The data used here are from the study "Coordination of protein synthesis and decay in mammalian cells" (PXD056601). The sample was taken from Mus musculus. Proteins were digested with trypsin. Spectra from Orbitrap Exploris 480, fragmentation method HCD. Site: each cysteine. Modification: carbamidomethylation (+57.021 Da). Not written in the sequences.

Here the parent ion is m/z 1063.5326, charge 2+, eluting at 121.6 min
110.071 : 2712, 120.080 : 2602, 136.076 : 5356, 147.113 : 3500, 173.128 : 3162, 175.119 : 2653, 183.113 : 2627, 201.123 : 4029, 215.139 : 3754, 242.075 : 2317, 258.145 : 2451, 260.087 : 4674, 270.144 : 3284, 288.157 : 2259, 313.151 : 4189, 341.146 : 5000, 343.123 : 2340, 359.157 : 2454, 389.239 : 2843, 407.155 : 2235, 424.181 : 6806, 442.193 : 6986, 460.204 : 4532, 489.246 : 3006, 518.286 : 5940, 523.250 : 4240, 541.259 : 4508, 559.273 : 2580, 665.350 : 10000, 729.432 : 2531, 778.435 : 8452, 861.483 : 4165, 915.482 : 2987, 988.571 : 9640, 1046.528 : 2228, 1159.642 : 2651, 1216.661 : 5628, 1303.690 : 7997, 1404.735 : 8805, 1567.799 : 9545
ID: GDSVTVYTSGGNPILFELEK, probability 0.99
Modifications: none
Elemental formula: C95H148N22O33
Theoretical neutral mass: 2125.0579 Da
Precursor error: -3.4 ppm
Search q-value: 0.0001
Observed mass: 2125.051 Da
Peaks accounted for: 665.350 (y5), 988.571 (y8), 1567.799 (y14), 1404.735 (y13), 778.435 (y6), 1303.690 (y12), 442.193 (b5-H2O), 518.286 (y4), 1216.661 (y11), 136.076 (Imm-Y), 341.146 (b4-H2O), 260.087 (b3), 460.204 (b5), 541.259 (b6-H2O), 201.123 (int. VT), 147.113 (y1), 270.144 (int. SVT-H2O), 173.128 (int. VT-CO), 389.239 (y3), 1159.642 (y10), 183.113 (int. VT-H2O), 120.080 (Imm-F), 559.273 (b6), 359.157 (b4), 258.145 (y2-H2O), 242.075 (b3-H2O), 288.157 (int. SVT)